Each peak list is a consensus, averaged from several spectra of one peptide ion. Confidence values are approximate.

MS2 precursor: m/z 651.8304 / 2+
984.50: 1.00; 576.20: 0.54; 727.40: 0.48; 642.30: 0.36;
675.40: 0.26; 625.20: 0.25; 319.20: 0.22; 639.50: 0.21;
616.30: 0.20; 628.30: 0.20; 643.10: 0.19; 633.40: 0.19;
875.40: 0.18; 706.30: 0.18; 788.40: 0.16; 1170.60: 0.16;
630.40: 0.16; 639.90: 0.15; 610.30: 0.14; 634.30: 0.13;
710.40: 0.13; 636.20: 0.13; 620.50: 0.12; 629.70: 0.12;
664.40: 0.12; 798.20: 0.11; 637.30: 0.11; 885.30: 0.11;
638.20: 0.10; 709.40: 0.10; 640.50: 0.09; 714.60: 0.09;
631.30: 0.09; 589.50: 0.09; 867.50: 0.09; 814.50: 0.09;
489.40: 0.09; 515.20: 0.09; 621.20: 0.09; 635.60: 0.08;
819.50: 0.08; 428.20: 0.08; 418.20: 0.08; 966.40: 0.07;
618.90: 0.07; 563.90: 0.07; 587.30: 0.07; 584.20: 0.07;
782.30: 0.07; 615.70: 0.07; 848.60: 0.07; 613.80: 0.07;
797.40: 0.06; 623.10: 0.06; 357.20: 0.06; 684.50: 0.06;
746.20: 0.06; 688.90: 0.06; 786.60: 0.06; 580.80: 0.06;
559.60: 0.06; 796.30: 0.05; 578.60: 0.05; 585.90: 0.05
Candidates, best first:
#1 NELASIVSAVDAN (confidence 0.99)
Modifications: none
Molecular formula: C54H91N15O22
Cleavages seen: 9 of 12
Protein's organism: Schizosaccharomyces pombe
Order not fixed by the main ion series: N1-L3, D11-A12
Matched peaks: {"319.20": "y3", "357.20": "b3", "418.20": "y4", "428.20": "b4", "515.20": "b5", "576.20": "y6", "610.30": "b6-H2O", "628.30": "b6", "675.40": "y7", "709.40": "b7-H2O", "710.40": "b7-NH3", "727.40": "b7", "788.40": "y8", "797.40": "b8-NH3", "814.50": "b8", "867.50": "b9-H2O", "875.40": "y9", "984.50": "b10", "1170.60": "b12"}

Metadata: The sample comes from Schizosaccharomyces pombe. Fragmented by CID. Expect fragment mass errors of up to 0.5 m/z.